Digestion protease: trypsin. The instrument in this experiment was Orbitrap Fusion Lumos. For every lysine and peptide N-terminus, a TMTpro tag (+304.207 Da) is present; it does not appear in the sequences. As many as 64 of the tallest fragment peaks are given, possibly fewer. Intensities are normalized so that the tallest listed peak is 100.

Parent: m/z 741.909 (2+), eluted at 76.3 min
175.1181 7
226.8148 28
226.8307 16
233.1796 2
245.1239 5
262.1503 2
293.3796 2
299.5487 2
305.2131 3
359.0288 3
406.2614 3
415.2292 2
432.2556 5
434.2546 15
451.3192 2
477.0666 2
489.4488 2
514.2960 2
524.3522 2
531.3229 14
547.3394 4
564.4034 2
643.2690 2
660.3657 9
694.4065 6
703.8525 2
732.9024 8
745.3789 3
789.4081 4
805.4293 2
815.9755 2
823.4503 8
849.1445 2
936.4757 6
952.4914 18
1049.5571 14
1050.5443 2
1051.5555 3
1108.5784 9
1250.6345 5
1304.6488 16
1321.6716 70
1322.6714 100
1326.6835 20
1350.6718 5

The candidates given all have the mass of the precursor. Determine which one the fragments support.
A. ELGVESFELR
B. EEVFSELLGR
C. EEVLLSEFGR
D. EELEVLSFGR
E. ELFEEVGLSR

Option E. A count of matched b and y ions gives 5 for A, 3 for B, 3 for C, 4 for D and 15 for E.

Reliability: secure, 99%
Peak identities: b5 (952.49); b1 (434.25); y9 (1049.56); y5 (531.32); y6 (660.37); b7 (1108.58); parent-H2O^2+ (732.90); b4 (823.45); y1 (175.12); y8 (936.48); b3 (694.41); y4 (432.26); y2-NH3 (245.12); b2 (547.34); y7 (789.41); b6 (1051.56); whole tag (305.21); a1 (406.26); y4-NH3 (415.23); y2 (262.15); y5-NH3 (514.30)